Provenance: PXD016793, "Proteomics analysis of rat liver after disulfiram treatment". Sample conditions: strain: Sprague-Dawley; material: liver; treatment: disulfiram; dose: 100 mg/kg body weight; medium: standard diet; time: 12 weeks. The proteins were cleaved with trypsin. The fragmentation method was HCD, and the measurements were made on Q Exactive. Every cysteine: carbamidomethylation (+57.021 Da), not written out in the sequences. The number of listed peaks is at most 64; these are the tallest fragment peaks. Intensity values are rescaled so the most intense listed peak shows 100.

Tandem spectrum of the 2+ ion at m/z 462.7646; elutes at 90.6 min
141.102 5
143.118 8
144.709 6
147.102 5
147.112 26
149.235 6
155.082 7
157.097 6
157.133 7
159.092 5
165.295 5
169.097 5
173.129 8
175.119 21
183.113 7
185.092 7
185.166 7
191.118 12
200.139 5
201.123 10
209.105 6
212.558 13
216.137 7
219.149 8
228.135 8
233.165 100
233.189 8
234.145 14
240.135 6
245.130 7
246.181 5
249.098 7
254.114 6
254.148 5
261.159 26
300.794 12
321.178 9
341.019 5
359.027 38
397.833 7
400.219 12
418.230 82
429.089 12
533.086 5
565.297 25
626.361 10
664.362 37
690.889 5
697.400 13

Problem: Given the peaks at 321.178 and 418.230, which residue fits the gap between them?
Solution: Gap: 97.052 | Match: proline (P) | Residue mass: 97.053

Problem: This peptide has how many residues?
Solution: 8 residues long.

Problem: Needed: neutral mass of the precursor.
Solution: Take the m/z, subtract 1.00728, multiply what remains by 2, and you get 923.515 Da.

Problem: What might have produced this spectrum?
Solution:
1. FIVFPSSK (confidence 0.99)

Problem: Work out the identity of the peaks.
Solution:
ion	m/z
y1	147.112
int. PS-CO	157.097
int. PS	185.092
a2	233.165
y2	234.145
b2	261.159
y3	321.178
y4-H2O	400.219
y4	418.230
y5	565.297
y6	664.362

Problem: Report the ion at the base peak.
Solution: That peak, m/z 233.165, is a2: the first 2 residues (FI), charge 1+, minus CO.